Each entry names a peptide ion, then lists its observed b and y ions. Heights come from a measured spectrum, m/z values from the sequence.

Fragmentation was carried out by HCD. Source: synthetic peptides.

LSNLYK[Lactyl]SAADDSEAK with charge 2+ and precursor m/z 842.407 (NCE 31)
147.113 9 y1
201.123 11 b2
218.150 17 y2
315.166 78 b3
347.193 4 y3
428.250 27 b4
434.225 28 y4
447.196 1 y9 2+
475.253 1 b8 2+
547.254 5 y10 2+
549.251 15 y5
591.314 12 b5
628.786 7 y11 2+
664.278 17 y6
669.315 1 b12 2+
685.328 1 y12 2+
735.316 31 y7
742.349 1 y13 2+
791.430 6 b6
806.353 32 y8
878.462 1 b7
893.385 100 y9
949.499 1 b8
1093.501 65 y10
1256.564 56 y11
1369.648 8 y12
1483.691 1 y13
1537.702 1 b14
1570.723 4 y14

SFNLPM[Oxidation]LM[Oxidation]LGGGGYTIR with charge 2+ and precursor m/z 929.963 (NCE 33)
175.119 20 y1
235.108 70 b2
288.203 8 y2
349.151 100 b3
389.251 7 y3
462.235 17 b4
552.314 3 y4
609.336 6 y5
650.823 4 y12 2+
666.357 11 y6
699.349 77 y13 2+
706.323 2 b6
723.378 27 y7
755.891 8 y14 2+
780.400 94 y8
819.407 2 b7
893.484 73 y9
1040.519 35 y10
1153.603 34 y11
1250.591 2 b12
1300.639 8 y12
1397.692 66 y13

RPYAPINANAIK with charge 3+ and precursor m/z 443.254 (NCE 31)
127.584 1 b2 2+
147.113 7 y1
209.116 2 b3 2+
244.634 1 b4 2+
254.161 40 b2
260.197 4 y2
293.161 11 b5 2+
315.682 1 y6 2+
331.234 3 y3
406.724 1 b7 2+
417.224 12 b3
420.751 6 y8 2+
442.243 1 b8 2+
445.277 4 y4
488.262 100 b4
516.314 8 y5
534.783 1 b10 2+
585.314 6 b5
586.327 1 y11 2+
630.357 41 y6
698.398 12 b6
743.441 5 y7
812.441 1 b7
840.494 1 y8
1068.558 1 b10

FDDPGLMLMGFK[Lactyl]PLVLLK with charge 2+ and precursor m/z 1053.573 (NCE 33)
147.113 36 y1
260.197 31 y2
263.103 9 b2
373.281 30 y3
378.130 25 b3
472.349 16 y4
532.204 15 b5
645.288 22 b6
682.486 100 y6
776.328 25 b7
882.602 22 y7
889.412 20 b8
1029.671 11 y8
1086.692 50 y9
1217.733 51 y10
1330.817 30 y11
1424.659 9 b12
1461.857 33 y12

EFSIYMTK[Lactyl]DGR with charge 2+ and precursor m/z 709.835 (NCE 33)
175.119 18 y1
232.140 23 y2
277.118 9 b2
347.167 8 y3
364.150 9 b3
547.283 9 y4
648.331 34 y5
779.372 49 y6
942.435 100 y7
1055.519 16 y8
1142.551 40 y9

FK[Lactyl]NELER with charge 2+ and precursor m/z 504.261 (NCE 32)
175.119 18 y1
296.142 1 b4 2+
304.162 7 y2
330.669 1 y5 2+
348.192 20 b2
352.684 1 b5 2+
417.246 11 y3
430.727 9 y6 2+
462.235 3 b3
546.288 13 y4
591.277 3 b4
660.331 100 y5
704.361 1 b5
833.404 1 b6
860.447 27 y6

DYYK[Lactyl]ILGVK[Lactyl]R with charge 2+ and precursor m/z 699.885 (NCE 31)
175.119 33 y1
279.098 38 b2
375.235 22 y2
442.161 19 b3
463.237 1 b7 2+
474.303 13 y3
479.308 2 y7 2+
531.325 100 y4
560.840 4 y8 2+
642.277 22 b4
644.409 100 y5
755.361 6 b5
757.493 80 y6
868.445 1 b6
925.467 2 b7
957.609 44 y7
1120.672 18 y8

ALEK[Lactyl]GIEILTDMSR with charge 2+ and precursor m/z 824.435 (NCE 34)
175.119 16 y1
185.128 18 b2
262.151 5 y2
314.171 7 b3
393.191 24 y3
508.218 8 y4
514.287 5 b4
571.309 9 b5
609.266 22 y5
722.350 38 y6
813.435 3 b7
835.434 33 y7
964.477 59 y8
1077.561 21 y9
1134.582 100 y10
1334.698 21 y11
1463.741 9 y12

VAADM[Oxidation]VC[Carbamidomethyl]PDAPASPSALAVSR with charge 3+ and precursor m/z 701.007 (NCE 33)
171.113 6 b2
175.119 100 y1
242.150 8 b3
357.177 7 b4
800.462 11 y8
872.921 19 y17 2+
887.495 27 y9
1055.584 11 y11

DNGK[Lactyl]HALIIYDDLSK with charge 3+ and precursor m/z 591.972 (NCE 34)
147.113 12 y1
230.077 9 b2
234.145 30 y2
287.099 1 b3
312.640 1 b5 2+
347.229 18 y3
348.159 3 b6 2+
370.677 2 y6 2+
404.701 2 b7 2+
427.219 2 y7 2+
461.243 1 b8 2+
462.256 24 y4
487.215 3 b4
577.283 39 y5
624.274 13 b5
644.351 3 y11 2+
695.311 44 b6
740.346 100 y6
772.920 3 y13 2+
808.395 69 b7
853.430 53 y7
921.479 33 b8
966.514 18 y8
1034.563 4 b9
1079.598 8 y9
1150.635 8 y10
1287.694 3 y11